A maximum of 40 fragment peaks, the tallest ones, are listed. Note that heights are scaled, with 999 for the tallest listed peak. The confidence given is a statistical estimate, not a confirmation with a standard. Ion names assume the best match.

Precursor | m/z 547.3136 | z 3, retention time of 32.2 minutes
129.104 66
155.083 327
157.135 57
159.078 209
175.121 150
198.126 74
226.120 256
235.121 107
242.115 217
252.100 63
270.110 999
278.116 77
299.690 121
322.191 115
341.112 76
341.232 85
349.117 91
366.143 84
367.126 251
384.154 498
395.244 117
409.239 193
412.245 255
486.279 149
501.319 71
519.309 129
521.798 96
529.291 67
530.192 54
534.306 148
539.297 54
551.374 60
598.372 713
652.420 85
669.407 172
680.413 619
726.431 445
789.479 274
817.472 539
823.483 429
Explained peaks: 155.083 PG internal | 157.135 a2+ | 175.121 y1+ | 226.120 PGA internal | 235.121 HP internal | 299.690 y6++ | 341.232 b3+ | 409.239 b7++ | 412.245 y9++ | 486.279 b9++ | 501.319 y5+ | 521.798 b10++ | 551.374 b5+ | 598.372 y6+ | 652.420 a6+ | 669.407 y7+ | 680.413 b6+ | 726.431 y8+ | 789.479 a7+ | 817.472 b7+ | 823.483 y9+
Candidate sequences:
- ALRPLEHPGAPAALAR (0.90)
Theoretical neutral mass: 1638.9318 Da
Share of listed intensity explained: 61%
Backbone bonds with an ion: 9 of 15
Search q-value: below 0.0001
Protein match: Uncharacterized protein LOC113508750 (LOC113508750, A0A7E5X346)
Residues: 39-54
Precursor neutral mass: 1638.919 Da
Order taken from the database: A1-R3, P4-L5, A12-A15

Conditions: Organism: Trichoplusia ni. Conditions of this sample: strain: High Five cells; material: purified recombinant human UBR4/KCMF1/CALM1 complex with copurified insect proteins; extract: HisTrap affinity and size-exclusion purification. Protease: trypsin. Spectra from Orbitrap Exploris 480, fragmentation method HCD.